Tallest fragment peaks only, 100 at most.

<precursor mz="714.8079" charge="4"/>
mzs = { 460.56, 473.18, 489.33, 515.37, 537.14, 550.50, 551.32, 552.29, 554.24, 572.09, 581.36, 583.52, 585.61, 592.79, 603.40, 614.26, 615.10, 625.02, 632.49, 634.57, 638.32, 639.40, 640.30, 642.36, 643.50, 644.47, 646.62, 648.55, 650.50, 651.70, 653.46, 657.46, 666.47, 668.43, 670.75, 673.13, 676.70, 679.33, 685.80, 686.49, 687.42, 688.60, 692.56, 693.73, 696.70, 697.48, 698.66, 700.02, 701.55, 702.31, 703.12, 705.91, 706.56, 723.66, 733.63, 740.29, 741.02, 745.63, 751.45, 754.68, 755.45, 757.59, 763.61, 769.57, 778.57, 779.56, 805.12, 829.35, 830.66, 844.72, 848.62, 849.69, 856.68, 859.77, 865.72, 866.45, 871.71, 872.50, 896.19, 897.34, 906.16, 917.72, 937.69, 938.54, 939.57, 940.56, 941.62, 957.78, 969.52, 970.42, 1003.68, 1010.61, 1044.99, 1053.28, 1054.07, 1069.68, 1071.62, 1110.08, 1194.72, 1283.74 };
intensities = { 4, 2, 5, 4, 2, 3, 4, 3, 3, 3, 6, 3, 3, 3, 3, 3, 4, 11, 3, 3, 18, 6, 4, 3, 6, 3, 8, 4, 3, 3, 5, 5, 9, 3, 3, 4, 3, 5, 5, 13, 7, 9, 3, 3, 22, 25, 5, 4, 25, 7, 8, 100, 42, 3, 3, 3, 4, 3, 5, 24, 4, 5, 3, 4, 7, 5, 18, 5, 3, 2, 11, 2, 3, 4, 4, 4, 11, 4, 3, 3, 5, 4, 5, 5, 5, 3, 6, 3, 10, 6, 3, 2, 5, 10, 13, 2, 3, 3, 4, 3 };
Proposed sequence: N(deam)EEKAENDDDSTDSTREPAISNFDR (prob. 0.50) / NEEKAEN(deam)DDDSTDSTREPAISNFDR (prob. 0.35) / something unlisted (prob. 0.15)
Measured neutral mass: 2855.202 Da
Fragment matches (top candidate): 754.68 y13++ | 696.70 y12++ or b19-H2O+++ | 638.32 y5 | 805.12 y14++ | 871.71 y23+++ | 848.62 y15++ | 625.02 b11++ | 969.52 b17++ | 1053.28 b19++ | 666.47 b12-H2O++ | 639.40 y5 13C | 751.45 y6 | 551.32 y4

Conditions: Sample origin: Magallana gigas. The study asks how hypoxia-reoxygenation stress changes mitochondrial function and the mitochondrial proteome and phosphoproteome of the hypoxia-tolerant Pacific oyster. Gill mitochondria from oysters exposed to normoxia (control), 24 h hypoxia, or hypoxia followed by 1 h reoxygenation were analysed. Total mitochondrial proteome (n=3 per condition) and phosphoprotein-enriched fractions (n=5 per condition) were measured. Proteins were digested with trypsin. Expect fragment mass errors of up to 0.5 m/z.